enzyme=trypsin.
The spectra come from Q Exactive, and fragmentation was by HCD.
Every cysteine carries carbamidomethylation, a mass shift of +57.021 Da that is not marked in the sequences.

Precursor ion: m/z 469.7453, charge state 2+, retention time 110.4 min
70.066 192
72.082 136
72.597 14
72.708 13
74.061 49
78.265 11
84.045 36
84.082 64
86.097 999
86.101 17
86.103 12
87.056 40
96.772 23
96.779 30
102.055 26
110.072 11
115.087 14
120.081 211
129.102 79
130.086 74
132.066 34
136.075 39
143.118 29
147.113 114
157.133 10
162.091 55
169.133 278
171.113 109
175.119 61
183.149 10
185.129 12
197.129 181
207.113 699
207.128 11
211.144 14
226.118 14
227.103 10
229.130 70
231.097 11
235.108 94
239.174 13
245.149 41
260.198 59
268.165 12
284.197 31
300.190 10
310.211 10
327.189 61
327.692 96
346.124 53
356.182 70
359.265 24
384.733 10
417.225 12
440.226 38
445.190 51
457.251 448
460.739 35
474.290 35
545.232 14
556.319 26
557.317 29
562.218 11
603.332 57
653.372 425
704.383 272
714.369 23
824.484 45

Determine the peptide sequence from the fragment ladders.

Precursor m/z 469.7453 at 2+ works out to 937.476 Da neutral mass.

y fragments, read from the C-terminus, starting with one water and one proton (19.018):
y1 147.113: +128.095 = K
y2 260.198: +113.085 = L/I
y3 359.265: +99.067 = V
y4 474.290: +115.025 = D
y5 603.332: +129.042 = E
y6 704.383: +101.051 = T
End of the y ladder to MH+: 234.10 = possibly A + Y, or F + S, or H + P

These steps get as far as (234.10 Da)TEDVLK, leaving the gaps open. Mass does not tell L from I, so L stands for either.

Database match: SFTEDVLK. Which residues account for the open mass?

234.10: SF, 234.100 by calculation
Total: 937.476 Da calculated, 937.476 Da from the precursor.

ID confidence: near certain
Peaks accounted for: {"V immonium": 72.082, "T immonium": 74.061, "E-H2O immonium": 84.045, "K-NH3 immonium": 84.082, "L/I immonium": 86.097, "E immonium": 102.055, "F immonium": 120.081, "y1-H2O": 129.102, "y1-NH3": 130.086, "y1": 147.113, "a2": 207.113, "internal TE": 231.097, "b2": 235.108, "y2": 260.198, "internal TED": 346.124, "y3": 359.265, "y7-H2O(2+)": 417.225, "internal TEDV": 445.190, "p-H2O(2+)": 460.739, "y4": 474.290, "b5-H2O": 562.218, "y5": 603.332, "y6": 704.383}